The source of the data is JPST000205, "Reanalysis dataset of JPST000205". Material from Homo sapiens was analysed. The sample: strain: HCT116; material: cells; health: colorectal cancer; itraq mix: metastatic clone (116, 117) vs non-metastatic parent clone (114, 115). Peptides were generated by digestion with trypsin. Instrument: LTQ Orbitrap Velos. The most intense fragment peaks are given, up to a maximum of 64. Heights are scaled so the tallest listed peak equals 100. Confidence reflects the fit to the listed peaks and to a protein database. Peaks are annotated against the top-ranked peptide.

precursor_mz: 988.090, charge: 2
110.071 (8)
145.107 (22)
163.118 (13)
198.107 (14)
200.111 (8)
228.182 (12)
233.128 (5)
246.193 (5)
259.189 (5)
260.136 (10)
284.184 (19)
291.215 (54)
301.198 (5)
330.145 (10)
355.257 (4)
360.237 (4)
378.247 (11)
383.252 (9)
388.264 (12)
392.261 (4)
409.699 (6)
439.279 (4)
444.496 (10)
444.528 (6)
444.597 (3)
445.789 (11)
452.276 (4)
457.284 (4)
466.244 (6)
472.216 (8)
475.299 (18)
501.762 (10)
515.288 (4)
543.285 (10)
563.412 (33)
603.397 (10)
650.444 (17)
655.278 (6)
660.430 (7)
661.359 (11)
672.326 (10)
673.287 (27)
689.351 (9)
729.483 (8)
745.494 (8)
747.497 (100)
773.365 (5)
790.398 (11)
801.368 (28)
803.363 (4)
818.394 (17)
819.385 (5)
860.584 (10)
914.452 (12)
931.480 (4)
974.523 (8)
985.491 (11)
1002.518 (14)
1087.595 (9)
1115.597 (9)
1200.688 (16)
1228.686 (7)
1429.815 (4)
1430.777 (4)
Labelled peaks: 291.215 (y1 +K[iTRAQ4plex]), 563.412 (y2 +K[iTRAQ4plex]), 650.444 (y3 +S), 747.497 (y4 +P), 860.584 (y5 +I), 689.351 (b4), 818.394 (b5 +E), 931.480 (b6 +I), 466.244 (b6++), 1002.518 (b7 +A), 501.762 (b7++), 1115.597 (b8 +I), 1228.686 (b9 +I), 729.483 (y4-H2O), 383.252 (b2-NH3), 543.285 (b3-NH3), 672.326 (b4-NH3), 801.368 (b5-NH3), 914.452 (b6-NH3), 985.491 (b7-NH3), 661.359 (a4), 790.398 (a5), 974.523 (a7), 1087.595 (a8), 1200.688 (a9), 360.237 (internal SK[iTRAQ4plex]), 439.279 (internal PSK[iTRAQ4plex]-H2O), 457.284 (internal PSK[iTRAQ4plex]), 145.107 (tag ion), 819.385 (b5 13C)
Sequence: [iTRAQ4plex]-RVC[Carbamidomethyl]EEIAIIPSK[iTRAQ4plex]K[iTRAQ4plex], probability 99%
Chemical formula: C79[13C]9H155N22[15N]3O23S | Calculated mass: 1974.1661 Da | Backbone bonds with an ion: 9 of 12 | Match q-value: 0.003 | Observed mass: 1974.165 Da | Order not fixed by the main ion series: R1-E4